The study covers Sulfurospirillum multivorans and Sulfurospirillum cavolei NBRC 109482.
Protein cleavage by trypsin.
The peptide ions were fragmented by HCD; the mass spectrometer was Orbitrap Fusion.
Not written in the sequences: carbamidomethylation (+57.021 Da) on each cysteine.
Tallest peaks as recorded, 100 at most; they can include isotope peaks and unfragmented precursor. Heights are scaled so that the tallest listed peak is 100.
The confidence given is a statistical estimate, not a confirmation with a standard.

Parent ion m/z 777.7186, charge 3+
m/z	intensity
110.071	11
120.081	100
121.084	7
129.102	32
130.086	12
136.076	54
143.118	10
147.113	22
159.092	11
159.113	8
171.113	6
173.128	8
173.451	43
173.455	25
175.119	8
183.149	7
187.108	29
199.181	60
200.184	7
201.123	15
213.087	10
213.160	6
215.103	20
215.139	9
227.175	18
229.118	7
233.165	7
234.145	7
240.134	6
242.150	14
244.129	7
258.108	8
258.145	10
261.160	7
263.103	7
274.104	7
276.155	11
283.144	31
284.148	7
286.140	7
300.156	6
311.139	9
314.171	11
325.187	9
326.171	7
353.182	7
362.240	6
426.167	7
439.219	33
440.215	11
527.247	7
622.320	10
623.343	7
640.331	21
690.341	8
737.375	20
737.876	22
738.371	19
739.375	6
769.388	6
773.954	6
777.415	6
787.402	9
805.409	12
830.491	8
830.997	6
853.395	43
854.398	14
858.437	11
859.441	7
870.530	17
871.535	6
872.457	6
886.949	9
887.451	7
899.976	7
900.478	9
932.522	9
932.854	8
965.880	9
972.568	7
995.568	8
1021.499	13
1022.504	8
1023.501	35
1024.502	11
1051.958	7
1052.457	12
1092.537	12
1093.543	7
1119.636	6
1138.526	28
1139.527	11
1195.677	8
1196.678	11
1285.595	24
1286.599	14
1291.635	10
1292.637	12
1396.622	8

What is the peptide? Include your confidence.
1. EAGLSSIFLQFDGIDDAIYEK	99%

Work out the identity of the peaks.
y1: 147.11
y2: 276.16
y3: 439.22
y5: 623.34
y7: 853.40
y9: 1023.50
y10: 1138.53
y11: 1285.60
b3: 258.11
b8: 805.41
y1-H2O: 129.10
y1-NH3: 130.09
y2-H2O: 258.15
y12-NH3: 1396.62
y20-H2O++: 1092.54
b4-H2O: 353.18
b5-H2O: 440.22
b6-H2O: 527.25
b7-H2O: 640.33
b8-H2O: 787.40
b9-H2O: 900.48
a8: 777.42
internal-AGL: 242.15
internal-DGI: 286.14
internal-DAI: 300.16
immonium F: 120.08
immonium Y: 136.08
immonium F isotope: 121.08
y7 isotope: 854.40
y9 isotope: 1024.50
y10 isotope: 1139.53
y11 isotope: 1286.60

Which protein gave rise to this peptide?
FeS oxidoreductase (SMUL_2096, A0AA86AMG8, Sulfurospirillum multivorans), residues 191 to 211.

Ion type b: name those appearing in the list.
b3 and b8.

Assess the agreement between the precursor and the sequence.
That is an error of +0.9 ppm, since the calculated m/z is 777.7179.

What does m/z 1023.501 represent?
Ion y9 is the peak at m/z 1023.501: the last 9 residues (GIDDAIYEK), charge 1+.